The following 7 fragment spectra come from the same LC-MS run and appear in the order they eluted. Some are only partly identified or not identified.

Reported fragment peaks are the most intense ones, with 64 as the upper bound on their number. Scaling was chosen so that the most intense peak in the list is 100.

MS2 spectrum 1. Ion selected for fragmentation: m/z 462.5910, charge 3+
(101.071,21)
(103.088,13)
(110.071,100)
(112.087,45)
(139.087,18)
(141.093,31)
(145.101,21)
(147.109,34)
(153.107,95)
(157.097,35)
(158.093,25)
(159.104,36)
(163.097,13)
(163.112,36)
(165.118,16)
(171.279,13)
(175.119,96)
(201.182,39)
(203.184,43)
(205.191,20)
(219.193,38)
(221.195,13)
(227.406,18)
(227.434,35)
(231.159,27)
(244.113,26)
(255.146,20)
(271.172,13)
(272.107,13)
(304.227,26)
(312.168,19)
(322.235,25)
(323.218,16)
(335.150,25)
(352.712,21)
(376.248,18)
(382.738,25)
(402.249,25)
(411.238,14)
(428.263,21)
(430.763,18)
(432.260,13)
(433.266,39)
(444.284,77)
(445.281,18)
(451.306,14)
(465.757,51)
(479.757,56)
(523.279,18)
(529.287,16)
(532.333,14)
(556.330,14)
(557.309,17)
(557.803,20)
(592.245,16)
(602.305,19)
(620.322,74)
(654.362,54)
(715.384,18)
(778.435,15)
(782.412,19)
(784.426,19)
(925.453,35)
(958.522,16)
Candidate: [+304.2054]-RPC[+71.0371]PEVGPR
Est. probability: 75%
Marked peaks:
(101.071,21) [?]
(103.088,13) [?]
(110.071,100) [?]
(112.087,45) [imm R-NH3]
(139.087,18) [?]
(141.093,31) [?]
(145.101,21) [?]
(147.109,34) [?]
(153.107,95) [?]
(157.097,35) [?]
(158.093,25) [y1-NH3]
(159.104,36) [?]
(163.097,13) [?]
(163.112,36) [?]
(165.118,16) [?]
(171.279,13) [?]
(175.119,96) [y1]
(201.182,39) [?]
(203.184,43) [?]
(205.191,20) [?]
(219.193,38) [?]
(221.195,13) [?]
(227.406,18) [?]
(227.434,35) [?]
(231.159,27) [b1^2+]
(244.113,26) [?]
(255.146,20) [y2-NH3]
(271.172,13) [b2-NH3^2+]
(272.107,13) [?]
(304.227,26) [?]
(312.168,19) [y3-NH3]
(322.235,25) [?]
(323.218,16) [?]
(335.150,25) [?]
(352.712,21) [?]
(376.248,18) [?]
(382.738,25) [?]
(402.249,25) [?]
(411.238,14) [y4-NH3]
(428.263,21) [y4]
(430.763,18) [?]
(432.260,13) [?]
(433.266,39) [?]
(444.284,77) [?]
(445.281,18) [?]
(451.306,14) [?]
(465.757,51) [?]
(479.757,56) [b5^2+]
(523.279,18) [?]
(529.287,16) [b6^2+]
(532.333,14) [?]
(556.330,14) [?]
(557.309,17) [y5]
(557.803,20) [b7^2+]
(592.245,16) [?]
(602.305,19) [?]
(620.322,74) [?]
(654.362,54) [y6]
(715.384,18) [b3-NH3]
(778.435,15) [?]
(782.412,19) [?]
(784.426,19) [?]
(925.453,35) [y8]
(958.522,16) [b5]

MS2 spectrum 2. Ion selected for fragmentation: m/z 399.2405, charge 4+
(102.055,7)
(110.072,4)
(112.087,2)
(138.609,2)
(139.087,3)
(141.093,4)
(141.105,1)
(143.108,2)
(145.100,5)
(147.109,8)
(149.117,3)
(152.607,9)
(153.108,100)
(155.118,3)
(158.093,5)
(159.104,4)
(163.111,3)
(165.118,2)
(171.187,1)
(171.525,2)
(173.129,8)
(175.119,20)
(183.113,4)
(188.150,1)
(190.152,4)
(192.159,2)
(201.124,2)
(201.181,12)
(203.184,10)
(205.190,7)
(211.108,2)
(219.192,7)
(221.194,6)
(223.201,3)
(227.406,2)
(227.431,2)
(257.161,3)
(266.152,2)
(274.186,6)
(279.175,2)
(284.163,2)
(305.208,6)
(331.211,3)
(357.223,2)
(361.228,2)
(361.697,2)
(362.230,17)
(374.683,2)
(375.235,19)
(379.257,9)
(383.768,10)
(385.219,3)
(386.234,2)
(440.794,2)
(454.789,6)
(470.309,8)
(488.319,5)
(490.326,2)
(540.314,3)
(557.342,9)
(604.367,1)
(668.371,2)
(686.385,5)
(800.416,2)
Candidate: [+304.2054]-GK[+304.2054]NES[-18.0106]LTVR
Est. probability: 85%
Chemical formula: C55[13C]14H120N20[15N]2O20; Calculated mass: 1592.9460 Da; Precursor mass error: -8.2 ppm; Matched intensity: 31%; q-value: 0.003
Marked peaks:
(102.055,7) [imm E]
(110.072,4) [?]
(112.087,2) [imm R-NH3]
(138.609,2) [?]
(139.087,3) [?]
(141.093,4) [?]
(141.105,1) [?]
(143.108,2) [?]
(145.100,5) [?]
(147.109,8) [?]
(149.117,3) [?]
(152.607,9) [?]
(153.108,100) [?]
(155.118,3) [?]
(158.093,5) [y1-NH3]
(159.104,4) [?]
(163.111,3) [?]
(165.118,2) [?]
(171.187,1) [?]
(171.525,2) [?]
(173.129,8) [?]
(175.119,20) [y1]
(183.113,4) [?]
(188.150,1) [?]
(190.152,4) [?]
(192.159,2) [?]
(201.124,2) [?]
(201.181,12) [?]
(203.184,10) [?]
(205.190,7) [?]
(211.108,2) [?]
(219.192,7) [?]
(221.194,6) [?]
(223.201,3) [?]
(227.406,2) [?]
(227.431,2) [?]
(257.161,3) [y2-NH3]
(266.152,2) [?]
(274.186,6) [y2]
(279.175,2) [y5^2+]
(284.163,2) [?]
(305.208,6) [?]
(331.211,3) [?]
(357.223,2) [y3-H2O]
(361.228,2) [?]
(361.697,2) [?]
(362.230,17) [b1]
(374.683,2) [?]
(375.235,19) [y3]
(379.257,9) [?]
(383.768,10) [?]
(385.219,3) [?]
(386.234,2) [?]
(440.794,2) [?]
(454.789,6) [b3^2+]
(470.309,8) [y4-H2O]
(488.319,5) [y4]
(490.326,2) [?]
(540.314,3) [y5-NH3]
(557.342,9) [y5]
(604.367,1) [?]
(668.371,2) [y6-H2O]
(686.385,5) [y6]
(800.416,2) [y7]

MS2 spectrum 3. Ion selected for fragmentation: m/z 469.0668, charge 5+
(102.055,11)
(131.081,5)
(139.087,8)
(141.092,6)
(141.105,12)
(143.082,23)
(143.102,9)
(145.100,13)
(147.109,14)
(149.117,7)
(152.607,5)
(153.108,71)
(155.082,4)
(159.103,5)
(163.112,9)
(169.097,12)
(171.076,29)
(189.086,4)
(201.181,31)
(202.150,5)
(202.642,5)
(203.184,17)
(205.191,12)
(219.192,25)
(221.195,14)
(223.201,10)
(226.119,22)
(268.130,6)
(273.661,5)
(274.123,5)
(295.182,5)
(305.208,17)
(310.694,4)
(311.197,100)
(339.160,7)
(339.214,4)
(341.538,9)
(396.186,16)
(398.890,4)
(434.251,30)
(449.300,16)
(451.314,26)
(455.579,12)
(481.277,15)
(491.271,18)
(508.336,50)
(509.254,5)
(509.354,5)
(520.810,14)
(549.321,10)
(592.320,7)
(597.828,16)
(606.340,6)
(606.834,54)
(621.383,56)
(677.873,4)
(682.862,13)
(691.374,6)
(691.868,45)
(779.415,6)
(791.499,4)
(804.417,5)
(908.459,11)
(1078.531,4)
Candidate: no peptide assigned

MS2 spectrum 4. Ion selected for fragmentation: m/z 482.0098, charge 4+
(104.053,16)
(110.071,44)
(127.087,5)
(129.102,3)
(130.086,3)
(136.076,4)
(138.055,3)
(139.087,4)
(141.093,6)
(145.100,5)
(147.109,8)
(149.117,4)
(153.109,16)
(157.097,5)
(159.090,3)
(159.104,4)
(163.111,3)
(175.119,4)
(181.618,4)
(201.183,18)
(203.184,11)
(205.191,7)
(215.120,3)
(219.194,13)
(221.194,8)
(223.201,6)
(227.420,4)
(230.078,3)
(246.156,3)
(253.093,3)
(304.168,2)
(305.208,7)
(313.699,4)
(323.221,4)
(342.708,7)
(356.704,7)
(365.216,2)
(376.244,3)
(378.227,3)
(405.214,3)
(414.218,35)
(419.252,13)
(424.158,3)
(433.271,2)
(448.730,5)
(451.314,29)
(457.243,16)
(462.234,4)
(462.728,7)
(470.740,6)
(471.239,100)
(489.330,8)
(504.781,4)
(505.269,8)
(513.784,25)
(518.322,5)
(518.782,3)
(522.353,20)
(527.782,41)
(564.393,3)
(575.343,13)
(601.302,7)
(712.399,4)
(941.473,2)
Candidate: [+304.2054]-NVGHN[+0.9840]NLM[+15.9949]AMAK[+304.2054]
Est. probability: 70%
Competing matches: [+304.2054]-NVGHN[+0.9840]NLMAM[+15.9949]AK[+304.2054], 25%
The doubt is over which residue is modified.
Protein: Uncharacterized protein (LOC102189753, A0A452FKE5); Protein positions: 1191-1202
Marked peaks under the best match:
(104.053,16) [imm M]
(110.071,44) [imm H]
(127.087,5) [?]
(129.102,3) [int(VG-CO)]
(130.086,3) [?]
(136.076,4) [?]
(138.055,3) [?]
(139.087,4) [?]
(141.093,6) [?]
(145.100,5) [?]
(147.109,8) [?]
(149.117,4) [?]
(153.109,16) [?]
(157.097,5) [int(VG)]
(159.090,3) [?]
(159.104,4) [?]
(163.111,3) [?]
(175.119,4) [?]
(181.618,4) [?]
(201.183,18) [?]
(203.184,11) [?]
(205.191,7) [?]
(215.120,3) [?]
(219.194,13) [?]
(221.194,8) [?]
(223.201,6) [?]
(227.420,4) [?]
(230.078,3) [int(N[+0.9840]N)]
(246.156,3) [?]
(253.093,3) [int(HN[+0.9840])]
(304.168,2) [?]
(305.208,7) [?]
(313.699,4) [?]
(323.221,4) [?]
(342.708,7) [?]
(356.704,7) [b4^2+]
(365.216,2) [?]
(376.244,3) [?]
(378.227,3) [?]
(405.214,3) [b5-H2O^2+]
(414.218,35) [b5^2+]
(419.252,13) [b1]
(424.158,3) [int(GHN[+0.9840]N)]
(433.271,2) [?]
(448.730,5) [?]
(451.314,29) [y1]
(457.243,16) [?]
(462.234,4) [b6-H2O^2+]
(462.728,7) [b6-NH3^2+]
(470.740,6) [?]
(471.239,100) [b6^2+]
(489.330,8) [?]
(504.781,4) [?]
(505.269,8) [?]
(513.784,25) [?]
(518.322,5) [b2]
(518.782,3) [?]
(522.353,20) [y2]
(527.782,41) [b7^2+]
(564.393,3) [?]
(575.343,13) [b3]
(601.302,7) [b8^2+]
(712.399,4) [b4]
(941.473,2) [b6]

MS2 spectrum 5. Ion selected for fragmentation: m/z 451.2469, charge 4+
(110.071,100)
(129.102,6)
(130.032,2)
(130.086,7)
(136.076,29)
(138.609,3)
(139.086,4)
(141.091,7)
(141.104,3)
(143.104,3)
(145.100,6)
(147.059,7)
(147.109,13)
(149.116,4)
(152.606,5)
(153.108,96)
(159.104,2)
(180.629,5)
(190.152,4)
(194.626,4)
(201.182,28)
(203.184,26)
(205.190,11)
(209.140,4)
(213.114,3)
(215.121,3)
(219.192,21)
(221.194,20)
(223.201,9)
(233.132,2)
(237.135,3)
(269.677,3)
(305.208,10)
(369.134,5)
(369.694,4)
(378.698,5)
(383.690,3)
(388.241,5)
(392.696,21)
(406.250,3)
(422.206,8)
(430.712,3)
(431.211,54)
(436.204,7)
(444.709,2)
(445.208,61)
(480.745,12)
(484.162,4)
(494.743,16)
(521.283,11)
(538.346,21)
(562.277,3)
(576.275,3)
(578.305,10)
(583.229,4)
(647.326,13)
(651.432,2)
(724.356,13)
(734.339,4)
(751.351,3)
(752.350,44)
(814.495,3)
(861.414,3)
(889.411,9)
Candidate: [+304.2054]-TDGC[+71.0371]HVYLSK[+304.2054]
Est. probability: 90%
Chemical formula: C65[13C]14H128N20[15N]2O23S; Calculated mass: 1800.9654 Da; Precursor mass error: -3.8 ppm; Matched intensity: 43%; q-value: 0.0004
Marked peaks:
(110.071,100) [imm H]
(129.102,6) [?]
(130.032,2) [?]
(130.086,7) [?]
(136.076,29) [imm Y]
(138.609,3) [?]
(139.086,4) [?]
(141.091,7) [?]
(141.104,3) [?]
(143.104,3) [?]
(145.100,6) [?]
(147.059,7) [?]
(147.109,13) [?]
(149.116,4) [?]
(152.606,5) [?]
(153.108,96) [?]
(159.104,2) [?]
(180.629,5) [?]
(190.152,4) [?]
(194.626,4) [?]
(201.182,28) [?]
(203.184,26) [?]
(205.190,11) [?]
(209.140,4) [?]
(213.114,3) [?]
(215.121,3) [?]
(219.192,21) [?]
(221.194,20) [?]
(223.201,9) [?]
(233.132,2) [?]
(237.135,3) [?]
(269.677,3) [y2^2+]
(305.208,10) [?]
(369.134,5) [int(GC[+71.0371]H)]
(369.694,4) [?]
(378.698,5) [?]
(383.690,3) [?]
(388.241,5) [?]
(392.696,21) [?]
(406.250,3) [?]
(422.206,8) [?]
(430.712,3) [?]
(431.211,54) [?]
(436.204,7) [b5-H2O^2+]
(444.709,2) [?]
(445.208,61) [b5^2+]
(480.745,12) [?]
(484.162,4) [int(DGC[+71.0371]H)]
(494.743,16) [b6^2+]
(521.283,11) [b2]
(538.346,21) [y2]
(562.277,3) [?]
(576.275,3) [b7^2+]
(578.305,10) [b3]
(583.229,4) [?]
(647.326,13) [?]
(651.432,2) [y3]
(724.356,13) [a4]
(734.339,4) [b4-H2O]
(751.351,3) [?]
(752.350,44) [b4]
(814.495,3) [y4]
(861.414,3) [a5]
(889.411,9) [b5]

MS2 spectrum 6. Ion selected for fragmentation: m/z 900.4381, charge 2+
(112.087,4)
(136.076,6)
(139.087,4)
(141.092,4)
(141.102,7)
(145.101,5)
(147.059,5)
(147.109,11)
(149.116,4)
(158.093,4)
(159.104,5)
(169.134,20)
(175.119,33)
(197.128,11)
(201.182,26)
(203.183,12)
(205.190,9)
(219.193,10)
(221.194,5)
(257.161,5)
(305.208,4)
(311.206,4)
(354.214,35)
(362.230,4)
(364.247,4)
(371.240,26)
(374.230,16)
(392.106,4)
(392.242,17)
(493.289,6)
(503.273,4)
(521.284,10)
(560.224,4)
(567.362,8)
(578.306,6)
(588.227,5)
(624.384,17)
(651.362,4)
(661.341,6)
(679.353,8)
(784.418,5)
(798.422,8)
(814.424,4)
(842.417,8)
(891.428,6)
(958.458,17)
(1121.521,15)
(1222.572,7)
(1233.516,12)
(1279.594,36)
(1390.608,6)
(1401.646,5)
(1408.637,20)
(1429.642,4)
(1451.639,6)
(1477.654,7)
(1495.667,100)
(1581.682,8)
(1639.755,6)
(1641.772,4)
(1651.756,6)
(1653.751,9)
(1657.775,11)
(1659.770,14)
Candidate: [+304.2054]-SEGTYC[+57.0215]C[+71.0371]GPVPVR
Est. probability: 90%
Chemical formula: C69[13C]7H122N21[15N]O24S2; Calculated mass: 1798.8649 Da; Precursor mass error: -1.8 ppm; Matched intensity: 55%; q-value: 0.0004
Marked peaks:
(112.087,4) [imm R-NH3]
(136.076,6) [imm Y]
(139.087,4) [?]
(141.092,4) [?]
(141.102,7) [?]
(145.101,5) [?]
(147.059,5) [?]
(147.109,11) [?]
(149.116,4) [?]
(158.093,4) [y1-NH3]
(159.104,5) [?]
(169.134,20) [int(PV-CO)]
(175.119,33) [y1]
(197.128,11) [int(PV)]
(201.182,26) [?]
(203.183,12) [?]
(205.190,9) [?]
(219.193,10) [?]
(221.194,5) [?]
(257.161,5) [y2-NH3]
(305.208,4) [?]
(311.206,4) [?]
(354.214,35) [y3-NH3]
(362.230,4) [?]
(364.247,4) [a1]
(371.240,26) [y3]
(374.230,16) [?]
(392.106,4) [int(C[+57.0215]C[+71.0371]G)]
(392.242,17) [b1]
(493.289,6) [a2]
(503.273,4) [b2-H2O]
(521.284,10) [b2]
(560.224,4) [?]
(567.362,8) [y5]
(578.306,6) [b3]
(588.227,5) [?]
(624.384,17) [y6]
(651.362,4) [a4]
(661.341,6) [b4-H2O]
(679.353,8) [b4]
(784.418,5) [?]
(798.422,8) [y7]
(814.424,4) [a5]
(842.417,8) [b5]
(891.428,6) [p-H2O^2+]
(958.458,17) [y8]
(1121.521,15) [y9]
(1222.572,7) [y10]
(1233.516,12) [b8]
(1279.594,36) [y11]
(1390.608,6) [y12-H2O]
(1401.646,5) [a10]
(1408.637,20) [y12]
(1429.642,4) [b10]
(1451.639,6) [?]
(1477.654,7) [?]
(1495.667,100) [?]
(1581.682,8) [?]
(1639.755,6) [?]
(1641.772,4) [?]
(1651.756,6) [?]
(1653.751,9) [?]
(1657.775,11) [?]
(1659.770,14) [?]

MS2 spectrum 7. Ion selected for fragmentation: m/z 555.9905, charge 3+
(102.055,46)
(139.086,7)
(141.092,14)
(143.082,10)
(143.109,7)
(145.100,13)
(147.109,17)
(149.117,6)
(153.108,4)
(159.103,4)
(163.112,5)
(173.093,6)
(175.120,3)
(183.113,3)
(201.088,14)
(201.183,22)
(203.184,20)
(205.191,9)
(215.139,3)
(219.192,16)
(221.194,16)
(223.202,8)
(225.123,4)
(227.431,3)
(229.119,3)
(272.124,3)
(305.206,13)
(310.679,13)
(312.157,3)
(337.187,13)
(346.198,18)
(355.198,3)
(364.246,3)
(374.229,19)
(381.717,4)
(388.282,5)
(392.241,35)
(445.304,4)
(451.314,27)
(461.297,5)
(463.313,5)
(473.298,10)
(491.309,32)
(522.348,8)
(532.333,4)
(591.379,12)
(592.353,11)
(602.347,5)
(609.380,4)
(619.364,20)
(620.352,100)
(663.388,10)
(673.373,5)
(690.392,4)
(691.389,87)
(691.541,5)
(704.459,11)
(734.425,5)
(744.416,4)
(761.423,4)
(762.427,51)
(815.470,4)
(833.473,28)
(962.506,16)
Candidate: [+304.2054]-SVEAAAELS[-18.0106]AK[+304.2054]
Est. probability: 85%
Chemical formula: C59[13C]14H124N18[15N]2O23; Calculated mass: 1664.9559 Da; Precursor mass error: -3.7 ppm; Matched intensity: 61%; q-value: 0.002; Protein: PTMS (A0A452DKD8); Protein positions: 5-15
Marked peaks:
(102.055,46) [imm E]
(139.086,7) [?]
(141.092,14) [?]
(143.082,10) [int(AA)]
(143.109,7) [?]
(145.100,13) [?]
(147.109,17) [?]
(149.117,6) [?]
(153.108,4) [?]
(159.103,4) [?]
(163.112,5) [?]
(173.093,6) [int(EA-CO)]
(175.120,3) [?]
(183.113,3) [int(LS[-18.0106])]
(201.088,14) [int(EA)]
(201.183,22) [?]
(203.184,20) [?]
(205.191,9) [?]
(215.139,3) [?]
(219.192,16) [?]
(221.194,16) [?]
(223.202,8) [?]
(225.123,4) [?]
(227.431,3) [?]
(229.119,3) [int(VE)]
(272.124,3) [int(EAA)]
(305.206,13) [?]
(310.679,13) [?]
(312.157,3) [?]
(337.187,13) [?]
(346.198,18) [?]
(355.198,3) [?]
(364.246,3) [a1]
(374.229,19) [?]
(381.717,4) [?]
(388.282,5) [?]
(392.241,35) [b1]
(445.304,4) [?]
(451.314,27) [y1]
(461.297,5) [?]
(463.313,5) [a2]
(473.298,10) [b2-H2O]
(491.309,32) [b2]
(522.348,8) [y2]
(532.333,4) [?]
(591.379,12) [y3]
(592.353,11) [a3]
(602.347,5) [b3-H2O]
(609.380,4) [?]
(619.364,20) [?]
(620.352,100) [b3]
(663.388,10) [?]
(673.373,5) [b4-H2O]
(690.392,4) [?]
(691.389,87) [b4]
(691.541,5) [?]
(704.459,11) [y4]
(734.425,5) [?]
(744.416,4) [b5-H2O]
(761.423,4) [?]
(762.427,51) [b5]
(815.470,4) [b6-H2O]
(833.473,28) [b6]
(962.506,16) [b7]

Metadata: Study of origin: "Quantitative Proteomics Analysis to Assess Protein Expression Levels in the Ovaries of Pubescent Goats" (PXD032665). The sample is from Capra hircus. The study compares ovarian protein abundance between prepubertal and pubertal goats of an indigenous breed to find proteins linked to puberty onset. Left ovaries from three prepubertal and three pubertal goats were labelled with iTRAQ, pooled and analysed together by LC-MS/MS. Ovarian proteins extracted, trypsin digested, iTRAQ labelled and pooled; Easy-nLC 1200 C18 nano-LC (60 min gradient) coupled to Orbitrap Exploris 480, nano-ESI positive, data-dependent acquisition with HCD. The sample: strain: Anhui white goat; material: ovary; itraq mix: prepubertal and pubertal ovaries. Protein cleavage by trypsin.